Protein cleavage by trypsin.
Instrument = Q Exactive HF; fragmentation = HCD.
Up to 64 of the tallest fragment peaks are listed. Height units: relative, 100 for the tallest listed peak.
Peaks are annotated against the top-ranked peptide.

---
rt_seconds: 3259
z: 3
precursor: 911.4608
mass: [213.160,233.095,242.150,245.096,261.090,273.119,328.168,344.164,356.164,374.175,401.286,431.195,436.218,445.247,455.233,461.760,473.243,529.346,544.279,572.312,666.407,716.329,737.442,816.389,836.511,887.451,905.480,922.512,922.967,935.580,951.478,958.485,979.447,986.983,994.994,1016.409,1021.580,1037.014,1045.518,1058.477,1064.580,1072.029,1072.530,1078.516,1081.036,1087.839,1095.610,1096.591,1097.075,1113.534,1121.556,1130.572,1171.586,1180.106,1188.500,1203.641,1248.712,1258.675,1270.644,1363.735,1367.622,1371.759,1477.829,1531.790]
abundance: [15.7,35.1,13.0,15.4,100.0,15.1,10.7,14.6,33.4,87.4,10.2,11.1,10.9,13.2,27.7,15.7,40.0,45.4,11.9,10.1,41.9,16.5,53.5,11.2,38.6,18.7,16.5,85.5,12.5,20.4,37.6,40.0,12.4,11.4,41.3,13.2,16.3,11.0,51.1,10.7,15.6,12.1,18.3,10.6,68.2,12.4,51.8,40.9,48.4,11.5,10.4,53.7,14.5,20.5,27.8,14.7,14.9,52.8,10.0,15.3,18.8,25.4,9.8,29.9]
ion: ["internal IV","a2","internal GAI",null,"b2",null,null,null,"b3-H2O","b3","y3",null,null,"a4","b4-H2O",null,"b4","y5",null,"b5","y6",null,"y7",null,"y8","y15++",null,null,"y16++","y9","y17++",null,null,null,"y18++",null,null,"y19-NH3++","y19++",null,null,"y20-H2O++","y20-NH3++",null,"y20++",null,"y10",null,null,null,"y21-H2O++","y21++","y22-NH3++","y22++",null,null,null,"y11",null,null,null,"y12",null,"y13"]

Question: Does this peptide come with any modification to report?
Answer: Yes, the peptide bears carbamidomethylation on C13 and carbamidomethylation on C16.

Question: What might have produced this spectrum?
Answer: EMIVVATSGANQC(+57.02)LYC(+57.02)VVAHGAILR
Confidence in the match: 99%

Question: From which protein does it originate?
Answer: Alkylhydroperoxidase (H16_A0906, Q0KD69), residues 74 to 98.

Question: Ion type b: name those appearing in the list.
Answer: b2, b3, b4 and b5.